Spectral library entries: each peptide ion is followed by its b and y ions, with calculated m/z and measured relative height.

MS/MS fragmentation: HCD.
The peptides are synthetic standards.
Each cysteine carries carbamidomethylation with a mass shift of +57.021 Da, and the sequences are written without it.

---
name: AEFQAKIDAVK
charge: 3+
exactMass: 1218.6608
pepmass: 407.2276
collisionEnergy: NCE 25
peaks:
  147.113: 1194  # y1
  201.087: 2263  # b2
  246.181: 217  # y2
  273.168: 38  # y5²⁺
  317.218: 750  # y3
  337.216: 99  # y6²⁺
  348.155: 52  # b3
  372.734: 449  # y7²⁺
  432.245: 456  # y4
  436.764: 715  # y8²⁺
  476.214: 83  # b4
  510.298: 9999  # y9²⁺
  545.329: 703  # y5
  547.251: 68  # b5
  574.819: 3244  # y10²⁺
  673.424: 601  # y6
  675.346: 20  # b6
  744.461: 2167  # y7
  872.520: 231  # y8
  903.457: 93  # b8
  974.494: 84  # b9

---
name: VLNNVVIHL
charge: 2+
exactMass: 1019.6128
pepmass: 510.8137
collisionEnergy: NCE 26
peaks:
  132.102: 390  # y1
  213.160: 3835  # b2
  269.161: 2541  # y2
  327.203: 679  # b3
  347.716: 61  # y6²⁺
  382.245: 1576  # y3
  404.737: 579  # y7²⁺
  441.246: 679  # b4
  445.266: 115  # b8²⁺
  461.279: 1219  # y8²⁺
  481.313: 3203  # y4
  540.314: 1117  # b5
  580.382: 1445  # y5
  639.382: 127  # b6
  694.425: 2243  # y6
  752.466: 53  # b7
  808.468: 9999  # y7
  921.552: 1546  # y8

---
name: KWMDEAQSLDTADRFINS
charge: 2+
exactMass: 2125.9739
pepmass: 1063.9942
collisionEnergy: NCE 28
peaks:
  315.182: 1689  # b2
  561.249: 5224  # b4
  636.346: 5566  # y5
  690.292: 1913  # b5
  746.325: 7944  # b13²⁺
  751.373: 2983  # y6
  761.329: 2285  # b6
  822.410: 2407  # y7
  889.387: 3281  # b7
  897.909: 3845  # b15²⁺
  923.458: 6899  # y8
  954.451: 8017  # b16²⁺
  999.947: 3064  # y17²⁺
  1011.473: 9999  # b17²⁺
  1038.485: 5439  # y9
  1151.569: 3005  # y10
  1204.530: 3591  # b10
  1238.601: 4912  # y11
  1366.660: 3352  # y12

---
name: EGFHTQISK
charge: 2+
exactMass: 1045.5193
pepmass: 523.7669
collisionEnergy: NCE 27
peaks:
  147.113: 4892  # y1
  187.071: 1378  # b2
  234.145: 9999  # y2
  334.140: 846  # b3
  347.229: 2837  # y3
  350.656: 380  # b6²⁺
  357.201: 6562  # y6²⁺
  430.735: 4416  # y7²⁺
  459.246: 8451  # y8²⁺
  471.199: 2477  # b4
  475.287: 2602  # y4
  572.246: 1268  # b5
  576.335: 9203  # y5
  700.305: 3134  # b6
  713.394: 7348  # y6
  813.389: 4890  # b7
  860.462: 1178  # y7
  900.421: 3662  # b8
  917.484: 859  # y8

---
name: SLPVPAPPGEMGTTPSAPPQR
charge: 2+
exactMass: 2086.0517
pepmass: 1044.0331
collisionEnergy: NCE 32
peaks:
  175.119: 153  # y1
  201.123: 309  # b2
  298.176: 1061  # b3
  397.245: 229  # b4
  400.230: 62  # y3
  494.297: 60  # b5
  497.283: 809  # y4
  565.334: 78  # b6
  568.320: 88  # y5
  655.352: 40  # y6
  664.817: 30  # y13²⁺
  713.343: 405  # y14²⁺
  752.405: 634  # y7
  761.870: 9999  # y15²⁺
  797.388: 81  # y16²⁺
  845.914: 480  # y17²⁺
  853.453: 154  # y8
  895.449: 34  # y18²⁺
  943.975: 135  # y19²⁺
  954.500: 92  # y9
  1011.522: 354  # y10
  1142.562: 331  # y11
  1271.605: 59  # y12
  1328.626: 181  # y13
  1425.679: 608  # y14
  1522.732: 1615  # y15
  1593.769: 167  # y16
  1690.822: 1792  # y17
  1789.890: 92  # y18
  1886.943: 33  # y19

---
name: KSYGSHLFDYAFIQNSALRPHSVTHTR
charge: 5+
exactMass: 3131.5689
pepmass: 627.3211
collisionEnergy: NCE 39
peaks:
  175.119: 7701  # y1
  216.134: 1232  # b2
  276.167: 1696  # y2
  330.659: 2201  # b6²⁺
  379.198: 434  # b3
  387.201: 1644  # b7²⁺
  413.226: 1717  # y3
  436.219: 496  # b4
  460.735: 959  # b8²⁺
  467.746: 1030  # y8²⁺
  518.248: 9059  # b9²⁺
  523.251: 866  # b5
  545.797: 1051  # y9²⁺
  599.780: 2942  # b10²⁺
  602.339: 1791  # y10²⁺
  613.342: 1253  # y5
  635.299: 4720  # b11²⁺
  637.857: 3156  # y11²⁺
  660.310: 3125  # b6
  681.373: 5608  # y12²⁺
  700.374: 2196  # y6
  708.833: 1035  # b12²⁺
  738.395: 9999  # y13²⁺
  765.375: 476  # b13²⁺
  773.394: 1534  # b7
  802.424: 6186  # y14²⁺
  837.433: 899  # y7
  858.966: 1803  # y15²⁺
  932.500: 832  # y16²⁺
  934.485: 5294  # y8
  1035.489: 1617  # b9
  1269.590: 1486  # b11
  1416.658: 436  # b12

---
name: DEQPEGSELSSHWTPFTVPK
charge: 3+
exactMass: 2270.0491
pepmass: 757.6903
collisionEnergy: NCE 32
peaks:
  147.113: 1208  # y1
  244.166: 9999  # y2
  245.077: 5263  # b2
  343.234: 964  # y3
  373.135: 1946  # b3
  444.282: 177  # y4
  556.798: 96  # y9²⁺
  643.830: 452  # y11²⁺
  688.403: 1744  # y6
  700.372: 146  # y12²⁺
  764.893: 345  # y13²⁺
  789.451: 829  # y7
  808.409: 175  # y14²⁺
  836.920: 1379  # y15²⁺
  901.441: 623  # y16²⁺
  949.968: 5205  # y17²⁺
  975.530: 929  # y8
  1112.589: 326  # y9
  1199.621: 149  # y10
  1286.653: 395  # y11